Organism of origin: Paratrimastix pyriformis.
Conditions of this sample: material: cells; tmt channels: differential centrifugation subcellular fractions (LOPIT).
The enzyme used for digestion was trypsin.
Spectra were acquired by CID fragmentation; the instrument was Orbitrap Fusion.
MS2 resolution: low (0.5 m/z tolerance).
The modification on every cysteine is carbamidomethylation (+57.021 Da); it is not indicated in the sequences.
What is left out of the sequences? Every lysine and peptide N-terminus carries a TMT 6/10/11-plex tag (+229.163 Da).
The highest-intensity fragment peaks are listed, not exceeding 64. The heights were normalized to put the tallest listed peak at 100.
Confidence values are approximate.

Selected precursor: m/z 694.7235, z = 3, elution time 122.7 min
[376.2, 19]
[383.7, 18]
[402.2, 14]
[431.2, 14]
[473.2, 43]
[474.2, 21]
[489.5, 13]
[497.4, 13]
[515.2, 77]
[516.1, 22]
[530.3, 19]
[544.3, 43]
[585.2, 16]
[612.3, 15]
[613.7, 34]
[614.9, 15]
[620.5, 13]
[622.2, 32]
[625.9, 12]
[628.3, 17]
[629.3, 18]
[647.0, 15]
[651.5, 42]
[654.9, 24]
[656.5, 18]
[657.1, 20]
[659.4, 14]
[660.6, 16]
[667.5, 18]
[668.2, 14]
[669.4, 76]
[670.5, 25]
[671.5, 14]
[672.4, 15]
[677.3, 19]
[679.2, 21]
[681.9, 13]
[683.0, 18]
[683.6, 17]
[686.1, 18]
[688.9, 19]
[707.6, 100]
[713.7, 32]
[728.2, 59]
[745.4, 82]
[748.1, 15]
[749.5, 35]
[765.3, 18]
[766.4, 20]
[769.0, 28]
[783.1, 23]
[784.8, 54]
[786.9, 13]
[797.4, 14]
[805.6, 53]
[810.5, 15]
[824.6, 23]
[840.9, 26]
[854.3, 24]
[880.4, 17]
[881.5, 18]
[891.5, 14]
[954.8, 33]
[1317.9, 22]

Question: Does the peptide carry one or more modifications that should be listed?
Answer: No, none.

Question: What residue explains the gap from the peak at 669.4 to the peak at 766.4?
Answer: The peaks are 97.0 apart, matching proline (P) with residue mass 97.1.

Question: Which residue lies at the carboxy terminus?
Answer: Residue: arginine (R).

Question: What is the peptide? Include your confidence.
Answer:
#1 GDGPLPPILLDHLPAGDR (confidence 99%)

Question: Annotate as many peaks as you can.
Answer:
b2: 402.2
a3: 431.2
y5: 515.2
y5 iso1: 516.1
y6: 628.3
b11^2+ or y12^2+: 659.4
b5: 669.4
b5 iso1: 670.5
p-18^3+: 688.9
y13^2+: 707.6
b12^2+: 728.2
y7: 765.3
b6: 766.4
b13^2+: 784.8
y16^2+: 840.9
y8: 880.4
b17^2+: 954.8
b11: 1317.9

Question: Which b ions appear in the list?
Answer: b2, b5, b6, b11, b12, b13 and b17.

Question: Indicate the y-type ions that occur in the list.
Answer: y5, y6, y7, y8, y13 and y16.

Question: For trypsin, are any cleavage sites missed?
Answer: No, none.

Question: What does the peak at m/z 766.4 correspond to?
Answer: m/z 766.4 corresponds to b6, i.e. the first 6 residues (GDGPLP), charge 1+.